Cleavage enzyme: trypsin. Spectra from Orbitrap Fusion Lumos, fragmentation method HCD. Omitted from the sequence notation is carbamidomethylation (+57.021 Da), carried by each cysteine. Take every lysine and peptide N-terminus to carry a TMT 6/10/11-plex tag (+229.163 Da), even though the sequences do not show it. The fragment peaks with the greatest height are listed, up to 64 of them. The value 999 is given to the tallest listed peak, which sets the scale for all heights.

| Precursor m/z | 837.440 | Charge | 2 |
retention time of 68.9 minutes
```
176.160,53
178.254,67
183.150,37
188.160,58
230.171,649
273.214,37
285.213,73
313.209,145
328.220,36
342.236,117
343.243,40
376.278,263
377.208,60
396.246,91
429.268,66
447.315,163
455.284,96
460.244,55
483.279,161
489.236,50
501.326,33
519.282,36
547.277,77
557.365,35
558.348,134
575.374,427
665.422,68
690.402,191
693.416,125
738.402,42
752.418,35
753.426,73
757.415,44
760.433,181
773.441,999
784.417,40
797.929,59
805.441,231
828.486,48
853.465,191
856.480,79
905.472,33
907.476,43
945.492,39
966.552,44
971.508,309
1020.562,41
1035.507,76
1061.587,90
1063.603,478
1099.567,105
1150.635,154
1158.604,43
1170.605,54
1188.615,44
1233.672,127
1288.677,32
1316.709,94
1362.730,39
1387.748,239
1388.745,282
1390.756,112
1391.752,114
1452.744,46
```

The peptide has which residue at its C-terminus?
Lysine, symbol K.

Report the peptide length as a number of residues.
10 residues.

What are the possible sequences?
M[Oxidation]M[Oxidation]SPLYDQAK (firm, 99%)

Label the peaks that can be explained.
- intact tag, 230.171
- y7, 1063.603
- y3, 575.374
- y1, 376.278
- precursor-CH4SO++, 805.441
- y5, 853.465
- y4, 690.402
- y2, 447.315
- y8, 1150.635
- y3-NH3, 558.348
- y9-CH4SO, 1233.672
- b3-CH4SO, 547.277
- b7-CH4SO, 1035.507
- b1, 377.208
- b2-CH4SO, 460.244
- int(PLYD), 489.236
- b5-CH4SO, 757.415
- y6, 966.552
- y3-H2O, 557.365

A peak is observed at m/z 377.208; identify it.
The identity of the m/z 377.208 peak is b1: the first residue (M), charge 1+.

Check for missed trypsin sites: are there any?
No missed cleavages.

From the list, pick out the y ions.
y1, y2, y3, y4, y5, y6, y7 and y8.